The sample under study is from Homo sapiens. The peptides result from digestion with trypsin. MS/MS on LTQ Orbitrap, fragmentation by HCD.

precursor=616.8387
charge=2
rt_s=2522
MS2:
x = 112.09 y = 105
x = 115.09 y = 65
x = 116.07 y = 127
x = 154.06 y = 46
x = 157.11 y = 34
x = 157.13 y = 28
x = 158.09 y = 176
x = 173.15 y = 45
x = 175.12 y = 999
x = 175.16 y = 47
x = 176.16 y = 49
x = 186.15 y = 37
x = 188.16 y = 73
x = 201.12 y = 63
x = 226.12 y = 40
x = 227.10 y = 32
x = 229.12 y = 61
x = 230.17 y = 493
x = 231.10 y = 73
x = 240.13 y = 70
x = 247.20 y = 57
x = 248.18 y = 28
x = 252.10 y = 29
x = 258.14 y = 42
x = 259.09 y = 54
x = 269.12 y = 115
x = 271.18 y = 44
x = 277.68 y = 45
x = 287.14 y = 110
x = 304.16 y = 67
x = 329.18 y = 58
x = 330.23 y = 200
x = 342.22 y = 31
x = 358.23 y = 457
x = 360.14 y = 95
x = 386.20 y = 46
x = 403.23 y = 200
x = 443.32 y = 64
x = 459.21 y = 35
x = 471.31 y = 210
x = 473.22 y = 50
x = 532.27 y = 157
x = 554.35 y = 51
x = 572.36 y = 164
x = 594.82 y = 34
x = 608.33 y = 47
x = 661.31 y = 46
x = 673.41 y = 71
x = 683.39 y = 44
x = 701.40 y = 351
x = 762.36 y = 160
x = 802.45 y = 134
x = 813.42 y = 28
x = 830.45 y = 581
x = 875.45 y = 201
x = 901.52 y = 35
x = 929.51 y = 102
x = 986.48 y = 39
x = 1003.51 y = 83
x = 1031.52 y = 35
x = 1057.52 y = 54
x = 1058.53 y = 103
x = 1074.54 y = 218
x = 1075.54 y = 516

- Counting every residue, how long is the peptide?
  Number of residues: 8.

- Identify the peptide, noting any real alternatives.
  (tmt)-QITEEVER
Match confidence: 99%

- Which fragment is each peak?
  112.09  R-NH3 immonium
157.11  y1-H2O
158.09  y1-NH3
175.12  y1
201.12  internal EV-CO
229.12  internal EV
230.17  intact tag
231.10  internal TE
259.09  internal EE
287.14  y2-NH3
304.16  y2
330.23  a1
358.23  b1
360.14  internal TEE
386.20  y3-NH3
403.23  y3
443.32  a2
459.21  internal TEEV
471.31  b2
473.22  internal ITEE
532.27  y4
554.35  b3-H2O
572.36  b3
608.33  precursor-NH3++
661.31  y5
673.41  a4
683.39  b4-H2O
701.40  b4
762.36  y6
802.45  a5
813.42  b5-NH3
830.45  b5
875.45  y7
901.52  a6
929.51  b6

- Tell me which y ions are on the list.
  y1, y2, y3, y4, y5, y6 and y7.

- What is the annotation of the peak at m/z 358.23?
  The peak at m/z 358.23 comes from b1, that is, the first residue (Q), charge 1+.

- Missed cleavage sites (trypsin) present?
  No.

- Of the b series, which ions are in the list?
  b1, b2, b3, b4, b5 and b6.